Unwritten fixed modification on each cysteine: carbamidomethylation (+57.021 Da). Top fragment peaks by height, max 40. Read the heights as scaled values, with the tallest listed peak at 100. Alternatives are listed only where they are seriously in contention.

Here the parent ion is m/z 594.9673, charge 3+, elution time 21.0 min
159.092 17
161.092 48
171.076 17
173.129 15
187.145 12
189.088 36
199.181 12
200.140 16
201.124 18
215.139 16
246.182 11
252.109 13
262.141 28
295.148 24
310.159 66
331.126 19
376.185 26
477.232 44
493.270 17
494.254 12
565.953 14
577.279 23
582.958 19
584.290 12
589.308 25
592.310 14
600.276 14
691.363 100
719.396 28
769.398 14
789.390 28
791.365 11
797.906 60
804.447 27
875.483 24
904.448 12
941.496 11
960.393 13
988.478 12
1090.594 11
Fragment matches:
m/z 262.14: y(2) +DK
m/z 376.19: y(3) +N
m/z 477.23: y(4) +T
m/z 691.36: y(6) +TI
m/z 804.45: y(7) +I
m/z 941.50: y(8) +H
m/z 592.31: y(10)^2 +QN
m/z 769.40: y(11)^2 +K(bio)
m/z 797.91: y(12)^2 +G
m/z 565.95: y(13)^3 +T
m/z 189.09: b(2) +ST
m/z 600.28: b(4) +GK(bio)
m/z 789.39: y(12)-NH3^2
m/z 171.08: b(2)-H2O
m/z 161.09: a(2)
m/z 187.15: int. IT-CO
m/z 215.14: int. IT
m/z 252.11: int. NH
m/z 331.13: int. TND
Peptide: STGK(bio)QNHITITNDK
Chance of being right: 90%
Lower-ranked matches: none
Mods: biotinylation on K4
Share of listed intensity explained: 57%
Backbone bonds with an ion: 10 of 13
Observed mass: 1781.880 Da
Stretches of unproven order: Q5-N6, T9-I10, D13-K14

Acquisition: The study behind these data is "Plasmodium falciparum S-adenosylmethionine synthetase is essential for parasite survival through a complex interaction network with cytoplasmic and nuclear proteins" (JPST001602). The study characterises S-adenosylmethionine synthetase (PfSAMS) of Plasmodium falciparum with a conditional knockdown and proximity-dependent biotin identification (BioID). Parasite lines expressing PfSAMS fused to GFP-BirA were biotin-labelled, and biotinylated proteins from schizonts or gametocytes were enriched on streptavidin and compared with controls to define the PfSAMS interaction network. Digestion protease: trypsin. The experiment used HCD for fragmentation.